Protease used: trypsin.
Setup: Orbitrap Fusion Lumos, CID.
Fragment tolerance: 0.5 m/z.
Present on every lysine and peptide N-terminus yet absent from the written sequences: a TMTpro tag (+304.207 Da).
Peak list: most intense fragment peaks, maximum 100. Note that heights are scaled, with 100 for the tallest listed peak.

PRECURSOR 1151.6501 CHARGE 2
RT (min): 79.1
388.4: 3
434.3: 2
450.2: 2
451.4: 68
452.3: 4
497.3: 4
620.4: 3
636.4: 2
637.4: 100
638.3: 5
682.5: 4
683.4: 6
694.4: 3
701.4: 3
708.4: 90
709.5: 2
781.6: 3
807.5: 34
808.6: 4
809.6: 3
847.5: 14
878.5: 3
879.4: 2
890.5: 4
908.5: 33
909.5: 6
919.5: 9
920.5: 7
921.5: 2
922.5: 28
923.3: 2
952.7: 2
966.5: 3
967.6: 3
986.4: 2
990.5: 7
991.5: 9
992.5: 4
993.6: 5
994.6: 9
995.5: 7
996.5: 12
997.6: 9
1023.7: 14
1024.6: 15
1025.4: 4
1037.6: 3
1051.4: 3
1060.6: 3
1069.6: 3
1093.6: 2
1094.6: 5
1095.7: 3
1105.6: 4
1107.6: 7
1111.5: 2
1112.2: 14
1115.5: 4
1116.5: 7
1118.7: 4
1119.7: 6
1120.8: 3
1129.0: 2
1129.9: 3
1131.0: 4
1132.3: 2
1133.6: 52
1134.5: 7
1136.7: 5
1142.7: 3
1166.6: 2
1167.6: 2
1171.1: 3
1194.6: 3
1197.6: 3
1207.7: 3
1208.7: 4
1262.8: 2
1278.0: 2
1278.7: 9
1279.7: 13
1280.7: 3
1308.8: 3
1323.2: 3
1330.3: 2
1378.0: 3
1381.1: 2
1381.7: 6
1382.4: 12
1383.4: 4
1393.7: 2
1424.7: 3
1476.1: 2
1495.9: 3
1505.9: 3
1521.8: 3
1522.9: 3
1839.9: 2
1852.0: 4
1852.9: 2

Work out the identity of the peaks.
451.4 = y(1), 452.3 = y(1) isotope, 694.4 = b(3), 807.5 = b(4), 808.6 = b(4) isotope, 1060.6 = y(6), 1105.6 = b(7), 1197.6 = y(7), 1495.9 = y(10)

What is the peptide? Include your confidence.
1. ELFLLGQHYVFEAK (90%)

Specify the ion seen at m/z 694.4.
The signal at m/z 694.4 corresponds to b(3), namely the first 3 residues (ELF), charge 1+.